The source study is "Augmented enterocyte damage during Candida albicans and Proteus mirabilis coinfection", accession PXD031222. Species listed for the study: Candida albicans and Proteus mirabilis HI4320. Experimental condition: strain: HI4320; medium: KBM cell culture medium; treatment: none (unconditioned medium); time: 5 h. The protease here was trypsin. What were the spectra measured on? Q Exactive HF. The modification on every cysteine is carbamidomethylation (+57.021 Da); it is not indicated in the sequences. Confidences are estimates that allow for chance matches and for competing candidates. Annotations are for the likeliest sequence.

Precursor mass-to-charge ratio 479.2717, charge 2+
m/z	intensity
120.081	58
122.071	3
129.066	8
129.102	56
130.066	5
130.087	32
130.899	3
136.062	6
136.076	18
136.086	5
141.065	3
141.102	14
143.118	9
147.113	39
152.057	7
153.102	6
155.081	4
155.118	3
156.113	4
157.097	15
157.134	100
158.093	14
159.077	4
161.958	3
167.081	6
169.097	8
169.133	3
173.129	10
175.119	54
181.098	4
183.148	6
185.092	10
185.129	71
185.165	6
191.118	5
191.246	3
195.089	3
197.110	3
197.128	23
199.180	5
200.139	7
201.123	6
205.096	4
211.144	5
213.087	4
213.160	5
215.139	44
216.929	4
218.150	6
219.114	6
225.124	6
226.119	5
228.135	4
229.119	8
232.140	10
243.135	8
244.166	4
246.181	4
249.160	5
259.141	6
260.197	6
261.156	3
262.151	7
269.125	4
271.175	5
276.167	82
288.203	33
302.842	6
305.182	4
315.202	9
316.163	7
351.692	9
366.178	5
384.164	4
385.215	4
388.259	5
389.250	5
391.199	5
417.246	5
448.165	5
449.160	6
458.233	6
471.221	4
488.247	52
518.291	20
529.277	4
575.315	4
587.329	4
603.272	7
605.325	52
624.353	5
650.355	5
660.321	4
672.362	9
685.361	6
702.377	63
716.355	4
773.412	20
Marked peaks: 175.12 is y1, 288.20 is y2, 417.25 is y3, 518.29 is y4, 605.33 is y5, 702.38 is y6, 351.69 is y6 2+, 773.41 is y7, 185.13 is b2, 158.09 is y1-NH3, 271.18 is y2-NH3, 157.13 is a2
Best hit: ALAPSTELR
Chance of being right: 0.99
Modified residues: none; Calculated mass: 956.5291 Da; Precursor mass error: -0.3 ppm; Share of listed intensity explained: 35%; Backbone bonds with an ion: 7 of 8; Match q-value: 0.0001; Precursor neutral mass: 956.529 Da